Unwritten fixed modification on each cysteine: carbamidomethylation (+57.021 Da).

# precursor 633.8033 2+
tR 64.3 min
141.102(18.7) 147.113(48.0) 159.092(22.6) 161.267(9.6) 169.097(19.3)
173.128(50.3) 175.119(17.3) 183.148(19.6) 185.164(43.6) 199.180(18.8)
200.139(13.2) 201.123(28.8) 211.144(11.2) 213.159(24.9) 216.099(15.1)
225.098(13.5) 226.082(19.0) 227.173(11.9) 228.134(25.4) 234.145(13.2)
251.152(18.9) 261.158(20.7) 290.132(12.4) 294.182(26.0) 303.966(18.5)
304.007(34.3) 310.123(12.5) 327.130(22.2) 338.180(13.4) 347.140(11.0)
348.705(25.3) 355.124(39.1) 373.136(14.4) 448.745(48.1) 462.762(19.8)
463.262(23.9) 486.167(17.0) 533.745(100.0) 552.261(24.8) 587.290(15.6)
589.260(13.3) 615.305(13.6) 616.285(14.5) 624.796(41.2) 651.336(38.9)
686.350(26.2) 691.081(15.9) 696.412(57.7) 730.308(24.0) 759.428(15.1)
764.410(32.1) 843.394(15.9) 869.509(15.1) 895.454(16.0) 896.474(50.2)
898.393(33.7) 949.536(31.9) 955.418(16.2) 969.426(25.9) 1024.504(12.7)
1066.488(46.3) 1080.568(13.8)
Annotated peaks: 147.113 [y(1)]; 225.098 [b(2)-H2O]; 226.082 [b(2)-NH3]; 294.182 [y(2)]; 355.124 [b(3)-NH3]; 486.167 [b(4)-NH3]; 552.261 [y(4)]; 616.285 [b(5)]; 624.796 [p-H2O++]; 651.336 [y(5)]; 764.410 [y(6)]; 895.454 [y(7)]; 955.418 [b(8)-H2O]; 1024.504 [y(8)]
Peptide: QNEMLVEEFK (prob. 0.65); alternatively QNEMIVEEFK (prob. 0.35)
Precursor neutral mass: 1265.592 Da

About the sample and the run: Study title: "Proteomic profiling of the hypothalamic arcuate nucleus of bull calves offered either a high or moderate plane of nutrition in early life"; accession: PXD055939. The sample was sourced from Bos taurus. Recorded for this sample: material: hypothalamic arcuate nucleus. For digestion, trypsin was used. Run on Q Exactive HF, fragmented with HCD.